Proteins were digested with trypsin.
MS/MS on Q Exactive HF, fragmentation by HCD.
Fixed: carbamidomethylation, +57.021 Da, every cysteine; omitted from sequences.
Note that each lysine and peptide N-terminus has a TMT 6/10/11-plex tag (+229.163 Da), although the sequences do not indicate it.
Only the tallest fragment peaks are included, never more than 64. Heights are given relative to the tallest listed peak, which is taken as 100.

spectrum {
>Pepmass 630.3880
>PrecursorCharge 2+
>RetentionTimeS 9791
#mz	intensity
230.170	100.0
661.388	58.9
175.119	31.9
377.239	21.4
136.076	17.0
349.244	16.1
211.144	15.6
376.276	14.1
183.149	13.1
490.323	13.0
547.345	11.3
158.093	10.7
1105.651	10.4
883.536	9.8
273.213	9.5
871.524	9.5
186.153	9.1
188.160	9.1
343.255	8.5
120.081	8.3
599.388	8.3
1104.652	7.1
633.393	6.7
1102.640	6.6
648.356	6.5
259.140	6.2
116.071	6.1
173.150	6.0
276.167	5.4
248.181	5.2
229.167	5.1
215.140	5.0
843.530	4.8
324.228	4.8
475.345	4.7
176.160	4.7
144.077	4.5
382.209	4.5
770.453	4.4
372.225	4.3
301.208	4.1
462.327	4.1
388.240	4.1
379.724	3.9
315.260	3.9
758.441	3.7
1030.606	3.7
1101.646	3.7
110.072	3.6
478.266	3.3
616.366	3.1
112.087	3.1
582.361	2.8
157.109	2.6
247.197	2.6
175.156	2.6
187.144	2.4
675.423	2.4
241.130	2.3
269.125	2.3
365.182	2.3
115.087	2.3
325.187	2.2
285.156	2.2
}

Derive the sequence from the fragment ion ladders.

A neutral mass of 1258.761 Da follows from the precursor at m/z 630.3880 with charge 2+.

y series, C-terminal residue first, counted from water plus a proton (19.018):
y1 175.119: +156.101 = R
y2 276.167: +101.048 = T
y 599.388: +323.221 = an unread stretch
y 770.453: +171.065 = a gap that may be G + N (this step gives no order)
y 883.536: +113.083 = L/I
What remains between the final y ion and the whole peptide (MH+)? 376.23 = F with the terminal +229.16

For the b series, read from the N-terminus and start from a proton (1.007):
b1 377.239: +376.232 = F with the terminal +229.16
b2 490.323: +113.084 = L/I
b3 547.345: +57.022 = G
b4 661.388: +114.043 = N
b5 758.441: +97.053 = P
b6 871.524: +113.083 = L/I
Last b ion to whole peptide (MH+, less water): 370.23 = an unread stretch

From b 871.524, y 276.167 and the neutral mass: 113.09 = L/I

Match: FLGNPLITR, calculated mass 1258.760 Da. Caveat: nothing in these steps tells L from I.

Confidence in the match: 99%
Identified fragments: {"175.12": "y1", "276.17": "y2", "599.39": "y5", "770.45": "y7", "883.54": "y8", "377.24": "b1", "490.32": "b2", "547.35": "b3", "661.39": "b4", "758.44": "b5", "871.52": "b6", "157.11": "y1-H2O", "158.09": "y1-NH3", "259.14": "y2-NH3", "372.23": "y3-NH3", "582.36": "y5-NH3", "349.24": "a1", "462.33": "a2", "633.39": "a4", "843.53": "a6", "269.13": "int GNP", "285.16": "int LGN", "324.23": "int PLI", "325.19": "int NPL", "382.21": "int LGNP", "112.09": "imm(R-NH3)", "120.08": "imm(F)", "230.17": "intact tag"}